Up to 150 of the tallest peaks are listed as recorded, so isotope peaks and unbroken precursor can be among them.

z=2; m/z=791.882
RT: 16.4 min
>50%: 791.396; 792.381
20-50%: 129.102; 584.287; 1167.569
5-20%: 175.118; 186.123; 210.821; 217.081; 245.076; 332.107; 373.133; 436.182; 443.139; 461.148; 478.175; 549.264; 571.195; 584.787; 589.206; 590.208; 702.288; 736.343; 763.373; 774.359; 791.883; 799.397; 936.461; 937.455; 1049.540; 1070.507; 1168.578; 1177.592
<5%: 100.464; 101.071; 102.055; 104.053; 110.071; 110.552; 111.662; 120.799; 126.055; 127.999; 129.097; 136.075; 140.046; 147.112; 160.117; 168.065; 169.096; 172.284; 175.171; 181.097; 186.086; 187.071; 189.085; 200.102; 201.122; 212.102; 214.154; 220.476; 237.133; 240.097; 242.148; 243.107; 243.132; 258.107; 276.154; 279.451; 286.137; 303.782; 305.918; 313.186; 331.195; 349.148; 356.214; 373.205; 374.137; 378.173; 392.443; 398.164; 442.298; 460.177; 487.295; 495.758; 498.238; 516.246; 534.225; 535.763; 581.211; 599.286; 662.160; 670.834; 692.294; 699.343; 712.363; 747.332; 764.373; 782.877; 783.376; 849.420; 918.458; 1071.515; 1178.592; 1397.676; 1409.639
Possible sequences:
  GQGYQISIHTHGER (prob. 90%)
PTMs: none; Chemical formula: C67H103N23O22; Matched intensity: 22%; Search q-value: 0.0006; Protein match: Protein LONG AFTER FAR-RED 3-like (LOC116297301, A0A6P8I8H4); Protein positions: 393-406; Peptide ends: one end was not made by the enzyme; Order taken from the database: H11-E13
Marked peaks:
101.071 immonium Q
102.055 immonium E
110.071 immonium H
136.075 immonium Y
175.118 y1+
186.086 b2+
243.107 b3+
349.148 int QGY
498.238 y4+
534.225 b5+
599.286 y5+
670.834 y11++
699.343 y12++
736.343 y6+
763.373 y13++
782.877 parent-H2O++
783.376 parent-H2O++ 13C
791.883 parent++
849.420 y7+
918.458 y8-H2O+
936.461 y8+
1049.540 y9+
1177.592 y10+
1178.592 y10+ 13C
1397.676 y12+

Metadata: Source organism: Actinia fragacea. The sample: extract: SDT buffer protein extract, trypsin digest. Protein digestion was performed with trypsin. The instrument in this experiment was Q Exactive HF; ions were fragmented by HCD.